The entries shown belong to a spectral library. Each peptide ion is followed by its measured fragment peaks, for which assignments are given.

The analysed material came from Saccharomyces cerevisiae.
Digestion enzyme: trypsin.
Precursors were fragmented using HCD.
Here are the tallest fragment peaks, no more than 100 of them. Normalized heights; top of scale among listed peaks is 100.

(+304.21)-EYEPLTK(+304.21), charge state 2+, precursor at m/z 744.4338
110.071, 2; 112.413, 1; 118.197, 1; 122.057, 1; 122.953, 2
124.268, 1; 124.737, 1; 136.076, 2 <Imm-Y>; 140.449, 1; 146.598, 2
148.192, 1; 152.832, 1; 164.378, 2; 165.889, 2; 167.153, 2
171.381, 2; 178.393, 25; 178.400, 17; 179.169, 2; 210.355, 2
219.147, 3; 230.170, 20; 232.177, 6; 233.180, 11; 279.941, 2
305.214, 15 <whole tag>; 312.191, 3 <int(PLT)>; 388.289, 8; 390.303, 3; 406.262, 4 <a1>
411.990, 2; 418.298, 5; 434.257, 36 <b1>; 451.320, 32 <y1>; 468.278, 4
533.342, 4; 552.368, 26 <y2>; 569.326, 7 <a2>; 588.367, 3; 588.972, 2
592.337, 2; 597.321, 21 <b2>; 601.369, 6; 602.369, 6; 605.377, 4
607.385, 3; 616.361, 3; 628.514, 2; 633.391, 6; 634.288, 2
665.450, 5 <y3>; 693.861, 3; 698.369, 20 <a3>; 716.427, 14; 726.363, 70 <b3>
726.409, 2; 731.776, 2; 735.430, 5 <prec-H2O^2+>; 761.502, 3; 762.505, 100 <y4>
769.368, 4; 823.416, 7 <b4>; 824.629, 2; 868.438, 3; 873.536, 6 <y5-H2O>
891.548, 11 <y5>; 908.505, 9 <a5>; 936.499, 19 <b5>; 1009.556, 3 <a6>; 1019.536, 6 <b6-H2O>
1037.548, 10 <b6>; 1054.611, 23 <y6>; 1162.223, 2; 1183.654, 7; 1189.959, 2
1237.666, 3; 1255.691, 3; 1256.682, 3; 1258.696, 10; 1309.707, 4
1312.716, 3; 1314.724, 3; 1315.731, 3; 1325.732, 13; 1326.726, 41
1327.723, 46; 1329.735, 16; 1330.732, 32; 1332.743, 37
Certainty: firm, 99%